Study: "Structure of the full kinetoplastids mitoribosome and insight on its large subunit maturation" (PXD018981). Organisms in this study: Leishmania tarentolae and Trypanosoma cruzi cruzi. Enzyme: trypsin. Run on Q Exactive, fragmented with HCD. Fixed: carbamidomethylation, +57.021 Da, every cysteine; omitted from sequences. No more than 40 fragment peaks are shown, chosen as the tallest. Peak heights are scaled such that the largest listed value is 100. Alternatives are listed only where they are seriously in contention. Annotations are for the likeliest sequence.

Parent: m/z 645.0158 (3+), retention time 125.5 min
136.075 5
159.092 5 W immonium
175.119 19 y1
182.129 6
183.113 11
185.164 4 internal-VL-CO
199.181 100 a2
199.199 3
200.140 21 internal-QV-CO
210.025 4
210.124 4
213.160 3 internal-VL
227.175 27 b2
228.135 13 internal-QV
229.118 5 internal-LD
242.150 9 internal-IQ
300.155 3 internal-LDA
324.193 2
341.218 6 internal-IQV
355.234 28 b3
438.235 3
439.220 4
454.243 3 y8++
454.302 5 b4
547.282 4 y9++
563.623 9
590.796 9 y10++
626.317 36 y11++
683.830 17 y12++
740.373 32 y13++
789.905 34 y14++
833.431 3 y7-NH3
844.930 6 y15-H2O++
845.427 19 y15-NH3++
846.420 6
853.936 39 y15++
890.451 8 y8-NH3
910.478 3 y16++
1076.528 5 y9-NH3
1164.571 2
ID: LIQVLDASWGSSTMLRR, firm
Modifications: none
Formula: C84H141N25O25S
Explained intensity: 88%
Bond coverage: 10 of 16
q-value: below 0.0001
Organism: Leishmania tarentolae
Measured neutral mass: 1932.026 Da
Residues the ladder does not order: G10-R16